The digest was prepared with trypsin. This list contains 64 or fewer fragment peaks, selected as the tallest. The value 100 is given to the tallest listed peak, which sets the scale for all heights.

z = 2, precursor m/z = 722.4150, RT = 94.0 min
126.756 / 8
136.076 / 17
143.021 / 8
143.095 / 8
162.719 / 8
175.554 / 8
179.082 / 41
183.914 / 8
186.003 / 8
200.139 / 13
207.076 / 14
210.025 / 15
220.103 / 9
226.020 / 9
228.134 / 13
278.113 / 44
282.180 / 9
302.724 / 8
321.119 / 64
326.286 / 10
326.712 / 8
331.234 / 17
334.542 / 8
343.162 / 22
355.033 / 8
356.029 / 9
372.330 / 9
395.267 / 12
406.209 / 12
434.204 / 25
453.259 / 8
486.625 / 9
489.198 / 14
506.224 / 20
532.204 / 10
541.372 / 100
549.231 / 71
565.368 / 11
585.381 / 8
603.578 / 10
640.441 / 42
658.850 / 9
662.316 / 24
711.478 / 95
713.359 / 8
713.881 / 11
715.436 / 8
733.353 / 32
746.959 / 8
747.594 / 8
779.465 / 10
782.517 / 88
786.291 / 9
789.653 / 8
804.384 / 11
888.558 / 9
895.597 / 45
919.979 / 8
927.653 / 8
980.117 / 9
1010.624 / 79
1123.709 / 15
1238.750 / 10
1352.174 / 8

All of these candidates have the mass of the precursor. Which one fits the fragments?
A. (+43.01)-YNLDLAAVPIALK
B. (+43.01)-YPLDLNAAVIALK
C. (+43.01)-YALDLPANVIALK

Candidate A: (+43.01)-YNLDLAAVPIALK.

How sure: 0.90
Peak assignments: {"331.234": "y3", "541.372": "y5", "640.441": "y6", "711.478": "y7", "782.517": "y8", "895.597": "y9", "1010.624": "y10", "1123.709": "y11", "207.076": "b1", "321.119": "b2", "434.204": "b3", "549.231": "b4", "662.316": "b5", "733.353": "b6", "804.384": "b7", "532.204": "b4-NH3", "179.082": "a1", "406.209": "a3", "200.139": "internal-NL-CO", "228.134": "internal-NL", "282.180": "internal-PIA", "343.162": "internal-NLD", "395.267": "internal-PIAL", "136.076": "immonium Y"}